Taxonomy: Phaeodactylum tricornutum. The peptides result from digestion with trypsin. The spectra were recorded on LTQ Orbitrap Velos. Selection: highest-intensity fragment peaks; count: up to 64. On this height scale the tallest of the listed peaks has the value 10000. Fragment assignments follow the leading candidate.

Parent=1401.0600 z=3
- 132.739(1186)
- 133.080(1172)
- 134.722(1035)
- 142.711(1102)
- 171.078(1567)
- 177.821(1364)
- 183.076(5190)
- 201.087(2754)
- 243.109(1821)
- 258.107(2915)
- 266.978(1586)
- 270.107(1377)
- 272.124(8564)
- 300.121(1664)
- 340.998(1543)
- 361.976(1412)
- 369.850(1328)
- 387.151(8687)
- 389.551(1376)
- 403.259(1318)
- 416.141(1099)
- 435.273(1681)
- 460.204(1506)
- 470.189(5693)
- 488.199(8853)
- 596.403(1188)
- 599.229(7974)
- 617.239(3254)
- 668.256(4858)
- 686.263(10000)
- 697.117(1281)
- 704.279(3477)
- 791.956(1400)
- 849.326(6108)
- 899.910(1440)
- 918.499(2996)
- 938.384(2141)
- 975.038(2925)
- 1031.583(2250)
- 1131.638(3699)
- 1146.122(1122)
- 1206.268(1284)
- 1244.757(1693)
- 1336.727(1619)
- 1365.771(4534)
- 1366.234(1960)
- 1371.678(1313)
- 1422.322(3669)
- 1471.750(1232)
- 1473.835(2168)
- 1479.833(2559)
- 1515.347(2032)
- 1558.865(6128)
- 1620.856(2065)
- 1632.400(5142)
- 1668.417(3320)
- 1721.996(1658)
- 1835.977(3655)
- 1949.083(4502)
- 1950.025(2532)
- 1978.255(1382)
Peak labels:
435.273	y3 +FLR
1473.835	y9
1835.977	y12 +NTF
918.499	y12²⁺
1949.083	y13 +I
975.038	y13²⁺
1031.583	y14²⁺ +I
1131.638	y16²⁺ +SL
1365.771	y20²⁺
1422.322	y21²⁺ +I
1479.833	y22²⁺ +D
1515.347	y23²⁺ +A
1558.865	y24²⁺ +S
1632.400	y25²⁺ +F
201.087	b2 +[Acetyl]-SA
272.124	b3 +A
387.151	b4 +D
488.199	b5 +T
617.239	b6 +E
704.279	b7 +S
938.384	b9 +YA
183.076	b2-H2O
470.189	b5-H2O
599.229	b6-H2O
686.263	b7-H2O
849.326	b8-H2O
460.204	a5
243.109	internal NQ
258.107	internal AAD
Candidates, best first:
1. [Acetyl]-SAADTESYAFSADINQLLSLIINTFYSNK[iTRAQ8plex]EIFLR, 99%
Mods: acetylation on the N-terminus and an iTRAQ 8-plex tag on K29
Molecular formula: C184[13C]7H294N45[15N]O60
Matched intensity: 71%
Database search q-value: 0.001
Source protein: Histidine kinase/HSP90-like ATPase domain-containing protein (PHATRDRAFT_55230, B7GES3)
Order not fixed by the main ion series: S1-A2, Y8-A9, N15-L18, S19-L20, N23-F25, Y26-I31, F32-R34